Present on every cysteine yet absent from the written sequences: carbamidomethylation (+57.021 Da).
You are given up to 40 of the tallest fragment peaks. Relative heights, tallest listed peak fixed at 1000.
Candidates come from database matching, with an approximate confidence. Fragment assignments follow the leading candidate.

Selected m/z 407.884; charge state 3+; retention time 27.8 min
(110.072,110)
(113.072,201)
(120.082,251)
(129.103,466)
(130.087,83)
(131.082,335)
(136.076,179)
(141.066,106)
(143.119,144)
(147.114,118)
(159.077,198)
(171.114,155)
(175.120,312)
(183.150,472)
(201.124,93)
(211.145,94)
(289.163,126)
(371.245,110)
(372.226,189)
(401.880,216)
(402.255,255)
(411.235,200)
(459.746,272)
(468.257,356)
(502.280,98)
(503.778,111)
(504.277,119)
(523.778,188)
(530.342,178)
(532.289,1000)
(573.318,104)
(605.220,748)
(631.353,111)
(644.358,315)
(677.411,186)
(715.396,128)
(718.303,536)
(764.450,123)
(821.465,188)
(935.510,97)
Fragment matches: 175.120 y_1; 289.163 y_2; 530.342 y_4; 677.411 y_5; 764.450 y_6; 821.465 y_7; 411.235 y_7^2; 935.510 y_8; 468.257 y_8^2; 503.778 y_9^2; 532.289 y_10^2; 159.077 b_2; 459.746 y_8-17^2; 523.778 y_10-17^2; 141.066 b_2-18; 131.082 a_2; 401.880 precursor-18^3; 120.082 immonium F; 504.277 y_9^2 isotope
Interpretation: GTGANGSFKLNR (confident)
PTMs: none
Chemical formula: C51H84N18O17
Cleavages seen: 9 of 11
Protein: Histone H1.10 (H1-10, Q92522)
Residues: 107-118
Organism: Homo sapiens
Measured neutral mass: 1220.630 Da
Stretches of unproven order: G1-T2, K9-L10

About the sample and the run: The sample under study is from Homo sapiens. The protein sample was treated with trypsin for digestion. Fragmentation mode: HCD.